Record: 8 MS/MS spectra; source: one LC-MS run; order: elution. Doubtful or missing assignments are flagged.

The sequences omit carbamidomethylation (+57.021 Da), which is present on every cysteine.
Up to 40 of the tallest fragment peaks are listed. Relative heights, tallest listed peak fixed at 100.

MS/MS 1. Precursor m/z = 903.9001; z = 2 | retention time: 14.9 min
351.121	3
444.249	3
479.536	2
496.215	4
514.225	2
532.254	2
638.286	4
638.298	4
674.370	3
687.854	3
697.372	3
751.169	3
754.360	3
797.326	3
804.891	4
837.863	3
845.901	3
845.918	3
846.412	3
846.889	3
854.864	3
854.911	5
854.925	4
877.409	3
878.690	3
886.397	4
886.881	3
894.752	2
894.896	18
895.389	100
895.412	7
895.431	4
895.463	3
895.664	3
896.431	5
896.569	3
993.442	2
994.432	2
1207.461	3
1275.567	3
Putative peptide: QSTGSAPQGPAY[Phospho]HGVNR, probability 0.60
Assigned peaks:
| m/z | ion |
|---|---|
| 514.225 | b6-H2O+ |
| 638.286 | y11++ |
| 854.911 | parent-H3PO4++ |
| 894.896 | parent-H2O++ |
| 895.389 | parent-NH3++ |
| 993.442 | y8+ |
| 1207.461 | b12-H2O+ |
| 1275.567 | y11+ |

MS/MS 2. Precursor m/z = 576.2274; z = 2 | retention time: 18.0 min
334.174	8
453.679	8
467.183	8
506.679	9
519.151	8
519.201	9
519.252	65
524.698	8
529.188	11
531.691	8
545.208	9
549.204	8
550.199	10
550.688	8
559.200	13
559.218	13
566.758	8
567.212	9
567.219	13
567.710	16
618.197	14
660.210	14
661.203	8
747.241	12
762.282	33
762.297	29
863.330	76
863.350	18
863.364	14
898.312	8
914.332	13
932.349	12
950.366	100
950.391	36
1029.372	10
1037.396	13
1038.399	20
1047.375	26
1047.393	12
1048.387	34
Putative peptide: NSSTY[Phospho]WEGK, probability 0.99
Mods: phosphorylation on Y5
Chemical formula: C47H67N12O20P
Taxon: Homo sapiens
Assigned peaks:
| m/z | ion |
|---|---|
| 519.151 | internal SSTY[Phospho] |
| 519.201 | y8++ |
| 519.252 | y4+ |
| 567.219 | parent-H2O++ |
| 567.710 | parent-NH3++ |
| 618.197 | internal STY[Phospho]W |
| 762.282 | y5+ |
| 863.330 | y6+ |
| 932.349 | y7-H2O+ |
| 950.366 | y7+ |
| 1037.396 | y8+ |

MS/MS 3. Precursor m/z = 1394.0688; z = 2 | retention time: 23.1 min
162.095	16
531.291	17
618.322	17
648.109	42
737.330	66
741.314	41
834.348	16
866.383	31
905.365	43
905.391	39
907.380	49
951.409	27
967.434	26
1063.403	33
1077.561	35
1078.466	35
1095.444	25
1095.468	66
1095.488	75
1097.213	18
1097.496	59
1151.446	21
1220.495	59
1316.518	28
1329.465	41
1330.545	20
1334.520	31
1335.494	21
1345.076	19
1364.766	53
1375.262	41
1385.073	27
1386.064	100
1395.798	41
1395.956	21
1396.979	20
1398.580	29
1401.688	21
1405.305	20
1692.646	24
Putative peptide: SSSSVTTSETQPCTPSSSDY[Phospho]SDLQR, probability 0.80; alternatively SSSSVTTSETQPCTPSSS[Phospho]DYSDLQR, probability 0.05
The peaks do not settle the modification site.
Taxon: Homo sapiens
Assigned peaks for the leading candidate:
| m/z | ion |
|---|---|
| 531.291 | y4+ |
| 618.322 | y5+ |
| 737.330 | b8+ |
| 866.383 | b9+ |
| 967.434 | b10+ |
| 1063.403 | y8+ |
| 1078.466 | b11-NH3+ |
| 1095.488 | b11+ |
| 1316.518 | y11-H2O+ |
| 1334.520 | y11+ |
| 1345.076 | parent-H3PO4++ |
| 1385.073 | parent-H2O++ |
| 1692.646 | y14+ |

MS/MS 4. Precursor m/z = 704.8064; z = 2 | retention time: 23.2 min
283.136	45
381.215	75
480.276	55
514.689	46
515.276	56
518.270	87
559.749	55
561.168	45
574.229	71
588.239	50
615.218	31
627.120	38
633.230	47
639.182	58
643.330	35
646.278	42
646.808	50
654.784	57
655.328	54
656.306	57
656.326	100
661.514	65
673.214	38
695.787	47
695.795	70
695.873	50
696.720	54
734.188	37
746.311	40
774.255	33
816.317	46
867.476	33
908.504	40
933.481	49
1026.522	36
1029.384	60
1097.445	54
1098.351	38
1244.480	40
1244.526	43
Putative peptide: T[Phospho]YMRPSPDFSK, probability 0.60; alternatively TY[Phospho]MRPSPDFSK, probability 0.20; alternatively TYMRPS[Phospho]PDFSK, probability 0.05
The peaks do not settle the modification site.
Taxon: Homo sapiens
Assigned peaks for the leading candidate:
| m/z | ion |
|---|---|
| 381.215 | y3+ |
| 588.239 | b9++ |
| 695.795 | parent-H2O++ |
| 816.317 | b6+ |
| 933.481 | y8+ |
| 1244.480 | b10-H2O+ |

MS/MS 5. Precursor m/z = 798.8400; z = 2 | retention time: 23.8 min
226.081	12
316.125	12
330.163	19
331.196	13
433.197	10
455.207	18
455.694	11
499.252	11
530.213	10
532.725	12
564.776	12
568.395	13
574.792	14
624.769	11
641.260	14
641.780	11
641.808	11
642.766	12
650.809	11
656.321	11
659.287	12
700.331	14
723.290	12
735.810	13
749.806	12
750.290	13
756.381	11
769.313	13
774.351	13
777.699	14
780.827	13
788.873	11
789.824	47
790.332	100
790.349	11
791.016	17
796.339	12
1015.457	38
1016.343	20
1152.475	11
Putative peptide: EWYAHNPYPS[Phospho]PR, probability 0.80; alternatively EWYAHNPY[Phospho]PSPR, probability 0.05
The peaks do not settle the modification site.
Assigned peaks for the leading candidate:
| m/z | ion |
|---|---|
| 316.125 | b2+ |
| 455.694 | y7++ |
| 789.824 | parent-H2O++ |
| 790.332 | parent-NH3++ |
| 796.339 | y6+ |

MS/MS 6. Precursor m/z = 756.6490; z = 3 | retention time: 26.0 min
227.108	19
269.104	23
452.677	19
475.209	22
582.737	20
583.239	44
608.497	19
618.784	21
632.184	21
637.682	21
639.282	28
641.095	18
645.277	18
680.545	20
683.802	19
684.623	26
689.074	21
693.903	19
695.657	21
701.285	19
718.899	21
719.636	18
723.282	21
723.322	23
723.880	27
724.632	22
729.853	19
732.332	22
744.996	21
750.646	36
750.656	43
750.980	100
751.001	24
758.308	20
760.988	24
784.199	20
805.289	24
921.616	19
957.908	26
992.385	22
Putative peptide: ESHGKPGEY[Phospho]VLSVY[Phospho]SDGQR, probability 0.85
Mods: phosphorylation on Y9 and phosphorylation on Y14
Chemical formula: C91H140N26O38P2
Taxon: Homo sapiens
Assigned peaks:
| m/z | ion |
|---|---|
| 452.677 | y7++ |
| 582.737 | b10++ |
| 639.282 | b11++ |
| 684.623 | y17+++ |
| 723.322 | b13-H2O++ |
| 732.332 | b13++ |
| 750.646 | parent-H2O+++ |
| 750.980 | parent-NH3+++ |
| 805.289 | y6+ |
| 957.908 | y16++ |

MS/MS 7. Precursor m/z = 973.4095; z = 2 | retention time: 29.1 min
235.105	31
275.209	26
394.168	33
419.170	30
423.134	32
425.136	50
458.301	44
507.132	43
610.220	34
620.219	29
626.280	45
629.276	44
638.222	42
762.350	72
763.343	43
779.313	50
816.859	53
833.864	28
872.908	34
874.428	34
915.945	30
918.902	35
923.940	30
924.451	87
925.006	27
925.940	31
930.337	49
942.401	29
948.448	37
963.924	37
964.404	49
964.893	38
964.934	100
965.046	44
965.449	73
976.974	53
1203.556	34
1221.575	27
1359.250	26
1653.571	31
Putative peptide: DFCSQSCLSTY[Phospho]ELKK, probability 0.90
Mods: phosphorylation on Y11
Chemical formula: C79H125N20O31PS2
Taxon: Homo sapiens
Assigned peaks:
| m/z | ion |
|---|---|
| 235.105 | a2+ |
| 275.209 | y2+ |
| 423.134 | b3+ |
| 620.219 | b5-H2O+ |
| 638.222 | b5+ |
| 762.350 | y12++ |
| 948.448 | y7+ |
| 964.404 | parent-H2O++ |
| 964.893 | parent-NH3++ |
| 1203.556 | y9-H2O+ |
| 1221.575 | y9+ |
| 1653.571 | b13-H2O+ |

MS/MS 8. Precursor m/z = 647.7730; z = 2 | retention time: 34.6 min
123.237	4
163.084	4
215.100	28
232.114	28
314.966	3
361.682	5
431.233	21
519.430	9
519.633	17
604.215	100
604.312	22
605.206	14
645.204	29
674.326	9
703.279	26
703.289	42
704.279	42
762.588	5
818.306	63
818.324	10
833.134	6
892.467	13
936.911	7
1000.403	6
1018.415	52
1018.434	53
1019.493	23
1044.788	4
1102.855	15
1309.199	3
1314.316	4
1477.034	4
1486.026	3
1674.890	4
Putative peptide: EFSIDVGY[Phospho]ER, probability 0.90
Mods: phosphorylation on Y8
Chemical formula: C54H80N13O22P
Taxon: Homo sapiens
Assigned peaks:
| m/z | ion |
|---|---|
| 604.215 | y4+ |
| 703.279 | y5+ |
| 818.306 | y6+ |
| 1000.403 | y8-H2O+ |
| 1018.415 | y8+ |

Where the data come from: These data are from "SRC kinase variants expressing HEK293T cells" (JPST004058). Taxon: Homo sapiens. Conditions of this sample: strain: HEK293T; material: cell lysate; extract: TiO2 phosphopeptide enrichment. The digesting enzyme was trypsin.